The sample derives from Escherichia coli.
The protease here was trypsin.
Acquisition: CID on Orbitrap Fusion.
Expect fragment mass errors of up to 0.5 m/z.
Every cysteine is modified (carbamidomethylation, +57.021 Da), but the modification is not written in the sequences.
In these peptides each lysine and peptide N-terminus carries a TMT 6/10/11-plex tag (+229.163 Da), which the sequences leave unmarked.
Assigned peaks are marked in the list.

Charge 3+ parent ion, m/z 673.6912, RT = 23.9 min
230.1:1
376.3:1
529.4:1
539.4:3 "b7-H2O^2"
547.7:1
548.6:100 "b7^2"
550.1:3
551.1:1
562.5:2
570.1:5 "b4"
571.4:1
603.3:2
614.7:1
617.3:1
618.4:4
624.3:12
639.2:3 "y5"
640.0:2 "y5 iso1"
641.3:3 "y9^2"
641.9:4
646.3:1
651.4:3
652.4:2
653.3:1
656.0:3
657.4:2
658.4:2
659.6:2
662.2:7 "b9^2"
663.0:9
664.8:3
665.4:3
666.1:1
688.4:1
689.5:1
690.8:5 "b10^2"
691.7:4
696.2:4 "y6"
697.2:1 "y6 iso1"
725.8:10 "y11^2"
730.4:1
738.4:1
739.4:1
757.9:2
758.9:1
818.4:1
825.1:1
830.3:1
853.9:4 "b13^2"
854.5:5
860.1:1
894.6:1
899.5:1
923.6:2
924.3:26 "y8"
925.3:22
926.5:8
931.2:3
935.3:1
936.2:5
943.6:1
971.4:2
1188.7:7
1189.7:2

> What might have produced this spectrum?
1) AAPTPAKPMGPNDYM (very strong, 99%)